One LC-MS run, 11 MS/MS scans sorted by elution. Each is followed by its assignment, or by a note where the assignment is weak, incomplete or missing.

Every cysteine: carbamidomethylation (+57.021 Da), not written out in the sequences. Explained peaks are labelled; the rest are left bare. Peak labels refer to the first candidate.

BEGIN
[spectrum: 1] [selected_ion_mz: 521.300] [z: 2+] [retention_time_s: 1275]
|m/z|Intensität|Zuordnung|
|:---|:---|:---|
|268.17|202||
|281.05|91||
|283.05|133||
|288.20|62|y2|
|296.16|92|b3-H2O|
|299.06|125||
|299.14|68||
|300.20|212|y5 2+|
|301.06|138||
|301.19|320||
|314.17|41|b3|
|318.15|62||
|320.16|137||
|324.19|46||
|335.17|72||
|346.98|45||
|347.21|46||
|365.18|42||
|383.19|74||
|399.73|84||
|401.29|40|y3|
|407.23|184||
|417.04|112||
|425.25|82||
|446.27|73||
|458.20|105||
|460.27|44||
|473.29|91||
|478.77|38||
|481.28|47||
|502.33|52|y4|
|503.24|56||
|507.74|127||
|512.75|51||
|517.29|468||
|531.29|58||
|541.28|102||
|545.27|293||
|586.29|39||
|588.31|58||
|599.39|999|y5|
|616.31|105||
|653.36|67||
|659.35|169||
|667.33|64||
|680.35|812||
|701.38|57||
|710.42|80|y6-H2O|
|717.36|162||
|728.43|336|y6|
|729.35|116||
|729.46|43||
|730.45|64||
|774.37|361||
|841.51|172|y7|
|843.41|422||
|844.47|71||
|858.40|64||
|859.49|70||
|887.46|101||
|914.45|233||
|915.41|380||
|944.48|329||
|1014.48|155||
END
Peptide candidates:
  EAIEPTLLR, 99%
Apparently also in the isolation window: ILYGVVGEGMGHATR/3 at m/z 520.60, with 347.21 (y3), 541.28 (y5), 729.35 (y7), 915.41 (y9), 1014.48 (y10)

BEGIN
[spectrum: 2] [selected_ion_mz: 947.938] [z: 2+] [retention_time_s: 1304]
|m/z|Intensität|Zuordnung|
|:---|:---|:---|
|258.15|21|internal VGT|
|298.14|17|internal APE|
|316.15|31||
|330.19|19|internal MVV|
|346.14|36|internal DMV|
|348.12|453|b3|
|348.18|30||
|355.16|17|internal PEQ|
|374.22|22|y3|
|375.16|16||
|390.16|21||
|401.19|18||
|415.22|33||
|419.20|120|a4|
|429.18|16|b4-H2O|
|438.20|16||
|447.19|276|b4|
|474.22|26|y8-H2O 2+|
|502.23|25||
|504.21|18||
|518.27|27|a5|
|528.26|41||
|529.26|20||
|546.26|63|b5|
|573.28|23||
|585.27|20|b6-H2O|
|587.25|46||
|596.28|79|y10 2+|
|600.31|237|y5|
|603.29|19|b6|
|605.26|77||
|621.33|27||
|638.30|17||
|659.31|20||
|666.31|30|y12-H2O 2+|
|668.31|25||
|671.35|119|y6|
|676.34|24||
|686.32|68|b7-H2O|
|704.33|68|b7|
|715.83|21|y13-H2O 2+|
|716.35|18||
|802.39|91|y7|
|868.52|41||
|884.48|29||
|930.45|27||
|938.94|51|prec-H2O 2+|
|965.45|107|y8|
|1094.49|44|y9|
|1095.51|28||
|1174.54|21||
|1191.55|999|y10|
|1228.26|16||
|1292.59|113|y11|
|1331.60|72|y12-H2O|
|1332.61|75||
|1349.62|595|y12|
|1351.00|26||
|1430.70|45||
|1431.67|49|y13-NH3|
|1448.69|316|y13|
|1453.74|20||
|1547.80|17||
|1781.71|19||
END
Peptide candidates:
  TDMVVGTPEYMAPEQAR, 99%

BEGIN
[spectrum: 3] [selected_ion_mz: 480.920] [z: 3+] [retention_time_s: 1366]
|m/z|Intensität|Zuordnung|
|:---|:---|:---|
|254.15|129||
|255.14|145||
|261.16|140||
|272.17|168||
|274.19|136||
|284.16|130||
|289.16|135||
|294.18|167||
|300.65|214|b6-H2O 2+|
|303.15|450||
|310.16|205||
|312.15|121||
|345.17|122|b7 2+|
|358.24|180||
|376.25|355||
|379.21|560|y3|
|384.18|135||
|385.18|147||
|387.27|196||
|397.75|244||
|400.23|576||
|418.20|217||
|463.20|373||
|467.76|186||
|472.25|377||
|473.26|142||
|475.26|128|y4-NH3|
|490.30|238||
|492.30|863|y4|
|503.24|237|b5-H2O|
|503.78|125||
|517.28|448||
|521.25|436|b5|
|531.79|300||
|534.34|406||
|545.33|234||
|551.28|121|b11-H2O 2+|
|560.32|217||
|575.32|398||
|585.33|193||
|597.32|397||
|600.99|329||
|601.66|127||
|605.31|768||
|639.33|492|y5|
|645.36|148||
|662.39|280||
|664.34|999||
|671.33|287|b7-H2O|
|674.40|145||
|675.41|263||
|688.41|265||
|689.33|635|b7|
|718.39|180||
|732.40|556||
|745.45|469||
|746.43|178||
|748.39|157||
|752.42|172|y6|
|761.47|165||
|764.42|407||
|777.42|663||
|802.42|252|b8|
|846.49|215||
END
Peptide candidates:
  HPAQSPALM[+15.9949]LGFR, 90%

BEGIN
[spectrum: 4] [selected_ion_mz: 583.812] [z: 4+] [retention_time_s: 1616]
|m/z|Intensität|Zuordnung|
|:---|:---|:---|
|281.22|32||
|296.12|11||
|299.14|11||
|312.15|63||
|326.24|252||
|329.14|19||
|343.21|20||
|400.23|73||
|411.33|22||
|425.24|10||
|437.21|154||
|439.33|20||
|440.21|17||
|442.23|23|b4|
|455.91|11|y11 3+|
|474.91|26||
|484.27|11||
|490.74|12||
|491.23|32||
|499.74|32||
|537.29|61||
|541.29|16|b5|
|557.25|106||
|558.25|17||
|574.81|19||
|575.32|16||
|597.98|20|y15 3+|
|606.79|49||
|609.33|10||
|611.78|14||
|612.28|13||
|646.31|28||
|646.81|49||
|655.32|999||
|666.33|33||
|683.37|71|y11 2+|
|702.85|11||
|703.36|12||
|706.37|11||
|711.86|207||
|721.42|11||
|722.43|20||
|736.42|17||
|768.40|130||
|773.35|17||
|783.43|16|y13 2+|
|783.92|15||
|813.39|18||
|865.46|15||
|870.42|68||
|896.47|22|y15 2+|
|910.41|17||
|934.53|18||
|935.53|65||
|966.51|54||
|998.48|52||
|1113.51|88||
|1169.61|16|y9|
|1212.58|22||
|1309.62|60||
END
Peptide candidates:
  IVNDVPESLPVPHLDKEQFR, 90%
Apparently also in the isolation window: LVILPVDQGFEHGPAR/3 at m/z 583.32, with 326.24 (b3), 343.21 (y3), 400.23 (y4), 439.33 (b4), 537.29 (y5), 666.33 (y6), 870.42 (y8), 998.48 (y9), 1113.51 (y10), 1212.58 (y11), 1309.62 (y12)

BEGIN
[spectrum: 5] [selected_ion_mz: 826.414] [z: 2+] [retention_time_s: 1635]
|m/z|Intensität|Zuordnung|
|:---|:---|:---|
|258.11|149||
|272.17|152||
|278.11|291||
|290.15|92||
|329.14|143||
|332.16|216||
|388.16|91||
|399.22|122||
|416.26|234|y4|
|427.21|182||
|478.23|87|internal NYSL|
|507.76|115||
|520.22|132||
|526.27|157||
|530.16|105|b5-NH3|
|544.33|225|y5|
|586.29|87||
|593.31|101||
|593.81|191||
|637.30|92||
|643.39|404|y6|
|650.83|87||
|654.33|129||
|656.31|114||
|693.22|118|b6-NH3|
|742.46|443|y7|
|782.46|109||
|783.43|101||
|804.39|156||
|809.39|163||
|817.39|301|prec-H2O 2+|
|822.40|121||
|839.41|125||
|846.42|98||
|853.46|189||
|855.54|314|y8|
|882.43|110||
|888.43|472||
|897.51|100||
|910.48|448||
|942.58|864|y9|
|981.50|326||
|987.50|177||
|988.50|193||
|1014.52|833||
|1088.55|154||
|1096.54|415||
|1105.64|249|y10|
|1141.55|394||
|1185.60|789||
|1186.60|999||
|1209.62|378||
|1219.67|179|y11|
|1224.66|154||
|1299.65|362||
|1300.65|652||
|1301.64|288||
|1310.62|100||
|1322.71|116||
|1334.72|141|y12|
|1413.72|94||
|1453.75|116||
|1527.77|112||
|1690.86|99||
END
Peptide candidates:
  MGEDNYSLVVQGLAR, 90%
Apparently also in the isolation window: AQESGLSIYNINPTVAYQVHDR/3 at m/z 825.74, with 290.15 (y2), 329.14 (b3), 427.21 (y3), 526.27 (y4), 586.29 (b6), 654.33 (y5), 888.43 (y7), 987.50 (y8), 1088.55 (y9), 1185.60 (y10), 1299.65 (y11)

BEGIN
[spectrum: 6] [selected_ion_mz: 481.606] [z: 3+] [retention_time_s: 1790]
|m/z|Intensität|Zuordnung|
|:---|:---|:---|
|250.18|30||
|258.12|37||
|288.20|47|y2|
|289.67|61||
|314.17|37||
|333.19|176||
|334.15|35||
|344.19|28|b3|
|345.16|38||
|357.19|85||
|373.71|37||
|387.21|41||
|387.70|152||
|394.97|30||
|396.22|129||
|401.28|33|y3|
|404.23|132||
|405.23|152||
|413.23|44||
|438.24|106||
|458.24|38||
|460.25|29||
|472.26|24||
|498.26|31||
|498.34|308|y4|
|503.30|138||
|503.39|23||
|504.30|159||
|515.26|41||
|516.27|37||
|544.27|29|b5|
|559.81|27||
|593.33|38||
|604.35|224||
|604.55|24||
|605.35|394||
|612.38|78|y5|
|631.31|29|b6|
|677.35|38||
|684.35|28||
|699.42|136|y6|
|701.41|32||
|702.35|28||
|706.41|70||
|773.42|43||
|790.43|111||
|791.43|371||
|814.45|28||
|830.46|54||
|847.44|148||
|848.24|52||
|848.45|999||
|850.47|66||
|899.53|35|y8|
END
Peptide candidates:
  MVLAESISNPLLR, 90%

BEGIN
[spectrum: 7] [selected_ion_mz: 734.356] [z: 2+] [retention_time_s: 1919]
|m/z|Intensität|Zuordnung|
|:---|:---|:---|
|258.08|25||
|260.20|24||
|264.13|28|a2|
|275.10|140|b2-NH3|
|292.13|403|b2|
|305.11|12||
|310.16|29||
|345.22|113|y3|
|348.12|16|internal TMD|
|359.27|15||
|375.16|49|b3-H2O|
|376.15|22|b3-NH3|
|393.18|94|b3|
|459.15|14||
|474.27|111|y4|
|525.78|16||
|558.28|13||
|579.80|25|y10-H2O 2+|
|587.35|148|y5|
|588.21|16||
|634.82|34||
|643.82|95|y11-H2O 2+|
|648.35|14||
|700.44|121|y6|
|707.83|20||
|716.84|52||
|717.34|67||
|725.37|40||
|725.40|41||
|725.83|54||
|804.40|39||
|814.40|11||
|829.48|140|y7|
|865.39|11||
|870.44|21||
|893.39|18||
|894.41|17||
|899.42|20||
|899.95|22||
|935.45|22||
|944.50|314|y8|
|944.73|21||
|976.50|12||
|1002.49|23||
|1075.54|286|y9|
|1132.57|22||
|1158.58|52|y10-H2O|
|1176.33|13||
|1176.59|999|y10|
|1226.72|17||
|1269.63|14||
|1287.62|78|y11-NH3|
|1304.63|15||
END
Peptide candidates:
  YQTMDELLEGLR, 90%

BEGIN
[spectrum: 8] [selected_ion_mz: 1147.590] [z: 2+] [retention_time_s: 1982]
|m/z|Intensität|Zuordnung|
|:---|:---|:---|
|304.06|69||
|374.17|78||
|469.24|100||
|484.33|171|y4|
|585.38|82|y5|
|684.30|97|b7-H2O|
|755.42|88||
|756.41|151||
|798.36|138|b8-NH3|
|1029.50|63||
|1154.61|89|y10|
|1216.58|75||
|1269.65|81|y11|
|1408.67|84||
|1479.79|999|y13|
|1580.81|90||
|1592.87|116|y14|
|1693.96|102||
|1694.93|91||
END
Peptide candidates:
  VDASNNTLPLDTSYFATPVLR, 90%

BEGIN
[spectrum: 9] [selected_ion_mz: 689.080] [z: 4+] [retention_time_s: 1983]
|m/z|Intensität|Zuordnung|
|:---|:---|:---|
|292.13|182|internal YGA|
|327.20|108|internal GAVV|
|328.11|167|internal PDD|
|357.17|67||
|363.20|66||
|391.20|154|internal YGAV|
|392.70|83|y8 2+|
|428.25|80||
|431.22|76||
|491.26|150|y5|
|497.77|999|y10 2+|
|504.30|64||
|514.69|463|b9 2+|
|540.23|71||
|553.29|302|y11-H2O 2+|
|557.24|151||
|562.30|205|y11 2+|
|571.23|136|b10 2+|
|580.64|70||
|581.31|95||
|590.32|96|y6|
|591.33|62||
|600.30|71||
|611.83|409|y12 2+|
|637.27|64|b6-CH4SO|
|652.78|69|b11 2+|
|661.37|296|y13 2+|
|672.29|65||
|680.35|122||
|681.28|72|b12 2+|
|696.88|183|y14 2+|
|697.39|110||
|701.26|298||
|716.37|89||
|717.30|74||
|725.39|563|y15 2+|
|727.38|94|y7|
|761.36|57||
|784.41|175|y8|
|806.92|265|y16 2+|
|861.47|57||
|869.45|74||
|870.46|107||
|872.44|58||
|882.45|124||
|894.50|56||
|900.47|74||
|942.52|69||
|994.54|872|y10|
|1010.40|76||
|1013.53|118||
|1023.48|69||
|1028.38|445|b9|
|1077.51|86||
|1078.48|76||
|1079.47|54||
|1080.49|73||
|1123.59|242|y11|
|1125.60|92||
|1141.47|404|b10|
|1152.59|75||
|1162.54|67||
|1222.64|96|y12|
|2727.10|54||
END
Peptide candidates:
  M[+15.9949]MGHDLPDDLYGAVVEPLGHVSAASR, 45%
  MM[+15.9949]GHDLPDDLYGAVVEPLGHVSAASR, 45%

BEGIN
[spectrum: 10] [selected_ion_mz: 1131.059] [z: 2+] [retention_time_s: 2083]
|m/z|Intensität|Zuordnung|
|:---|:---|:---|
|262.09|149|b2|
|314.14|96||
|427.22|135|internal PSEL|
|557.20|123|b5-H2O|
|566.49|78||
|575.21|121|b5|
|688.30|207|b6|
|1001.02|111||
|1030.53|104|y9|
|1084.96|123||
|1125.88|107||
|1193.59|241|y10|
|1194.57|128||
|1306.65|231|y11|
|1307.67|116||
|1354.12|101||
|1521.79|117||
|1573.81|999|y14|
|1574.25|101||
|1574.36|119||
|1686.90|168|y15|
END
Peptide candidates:
  M[+15.9949]NPSELPAVLYVDDDALNLR, 90%

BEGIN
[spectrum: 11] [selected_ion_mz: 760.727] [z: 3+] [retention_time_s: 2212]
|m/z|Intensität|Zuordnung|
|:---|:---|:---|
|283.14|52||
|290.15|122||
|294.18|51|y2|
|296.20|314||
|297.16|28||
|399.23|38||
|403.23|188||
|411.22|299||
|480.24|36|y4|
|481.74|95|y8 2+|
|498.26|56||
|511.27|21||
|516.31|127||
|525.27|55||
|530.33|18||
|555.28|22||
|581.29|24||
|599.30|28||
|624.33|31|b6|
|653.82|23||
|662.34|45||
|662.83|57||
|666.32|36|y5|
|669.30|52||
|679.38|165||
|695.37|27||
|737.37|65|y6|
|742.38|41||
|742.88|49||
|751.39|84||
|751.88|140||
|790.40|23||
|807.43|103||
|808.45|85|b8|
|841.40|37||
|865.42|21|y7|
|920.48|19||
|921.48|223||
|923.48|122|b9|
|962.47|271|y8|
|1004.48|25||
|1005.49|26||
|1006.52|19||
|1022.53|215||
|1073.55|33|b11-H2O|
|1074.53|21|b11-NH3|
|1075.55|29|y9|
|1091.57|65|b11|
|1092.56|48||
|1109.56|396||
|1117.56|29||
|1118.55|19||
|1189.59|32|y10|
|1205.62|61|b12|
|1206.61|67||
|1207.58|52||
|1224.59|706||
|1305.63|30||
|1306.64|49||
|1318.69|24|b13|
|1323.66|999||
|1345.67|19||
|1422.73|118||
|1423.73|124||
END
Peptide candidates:
  LGIDPQLADPANLPQAWADFK, 99%

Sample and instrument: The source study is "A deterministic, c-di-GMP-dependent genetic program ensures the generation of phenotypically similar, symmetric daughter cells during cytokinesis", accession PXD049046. Sample origin: Myxococcus xanthus. Experimental condition: material: cells; treatment: biotin 100 µM and cephalexin 35 µg/ml; time: 4 h; medium: 1% CTT liquid medium; extract: streptavidin enrichment of biotinylated proteins, on-bead tryptic digest. The proteins were cleaved with trypsin. Acquired on Orbitrap Exploris 480 with HCD.